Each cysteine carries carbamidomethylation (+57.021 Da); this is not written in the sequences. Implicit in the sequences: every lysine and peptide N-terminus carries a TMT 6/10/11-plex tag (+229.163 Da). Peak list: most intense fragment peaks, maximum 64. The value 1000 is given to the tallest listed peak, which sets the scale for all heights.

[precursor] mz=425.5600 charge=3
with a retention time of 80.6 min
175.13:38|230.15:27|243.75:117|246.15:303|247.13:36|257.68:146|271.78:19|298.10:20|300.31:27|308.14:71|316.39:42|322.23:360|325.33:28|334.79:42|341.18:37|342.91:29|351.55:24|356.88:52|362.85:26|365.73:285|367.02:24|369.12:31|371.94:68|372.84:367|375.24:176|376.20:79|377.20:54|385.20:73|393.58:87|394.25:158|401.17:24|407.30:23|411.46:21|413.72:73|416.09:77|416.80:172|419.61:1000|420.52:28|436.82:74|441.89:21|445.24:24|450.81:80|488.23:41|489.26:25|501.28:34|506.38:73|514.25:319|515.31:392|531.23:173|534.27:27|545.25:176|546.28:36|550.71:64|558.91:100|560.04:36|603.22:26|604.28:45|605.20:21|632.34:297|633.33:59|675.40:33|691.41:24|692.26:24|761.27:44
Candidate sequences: {"FHESGLEAR": "99%"}
Mods: only the fixed ones
Molecular formula: C53[13C]4H88N15[15N]O17
Calculated monoisotopic mass: 1273.6618 Da
Mass error: -2.8 ppm
Share of listed intensity explained: 58%
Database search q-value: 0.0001
Source protein: Apolipoprotein B-100 (Apob, Q7TMA5)
Taxon: Rattus norvegicus
Precursor neutral mass: 1273.658 Da
Termini: one end was not made by the enzyme
Order not shown by the fragments: F1-H2
Marked peaks: y1 175.13, y2 246.15, b2^2 257.68, b3^2 322.23, b4^2 365.73, y3 375.24, b5^2 394.25, prec-18^3 419.61, y4 488.23, b2 514.25, b7^2 515.31, y5 545.25, y5+i 546.28, y6 632.34, y6+i 633.33

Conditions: Species: Rattus norvegicus. Protein cleavage by trypsin. Instrument used: Orbitrap Fusion Lumos. Fragmentation used: CID. Fragment m/z values are accurate only to about 0.5.